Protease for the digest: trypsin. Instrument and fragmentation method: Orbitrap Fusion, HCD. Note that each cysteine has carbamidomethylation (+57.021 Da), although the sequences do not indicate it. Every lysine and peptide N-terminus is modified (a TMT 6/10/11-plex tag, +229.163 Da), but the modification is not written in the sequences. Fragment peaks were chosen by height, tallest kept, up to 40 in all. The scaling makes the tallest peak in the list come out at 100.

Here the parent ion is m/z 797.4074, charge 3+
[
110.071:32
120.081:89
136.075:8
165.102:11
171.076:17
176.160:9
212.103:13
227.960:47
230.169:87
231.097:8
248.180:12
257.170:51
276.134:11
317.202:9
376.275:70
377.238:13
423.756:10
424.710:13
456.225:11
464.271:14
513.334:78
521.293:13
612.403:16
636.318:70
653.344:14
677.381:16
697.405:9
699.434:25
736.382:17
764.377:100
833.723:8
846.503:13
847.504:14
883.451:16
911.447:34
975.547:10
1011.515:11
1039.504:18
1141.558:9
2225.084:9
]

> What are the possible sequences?
1) FSGDQFQTSSTEFSVHK - 99%

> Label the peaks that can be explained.
y1 376.275, y2 513.334, y2 2+ 257.170, y3 612.403, y4 699.434, y5 846.503, y5 2+ 423.756, y6 975.547, b1 377.238, b2 464.271, b3 521.293, b4 636.318, b5 764.377, b6 911.447, b7 1039.504, a5 736.382, a6 883.451, a7 1011.515, int. TE 231.097, int. QF 276.134, imm H 110.071, imm F 120.081, intact tag 230.169, y5 M+1 847.504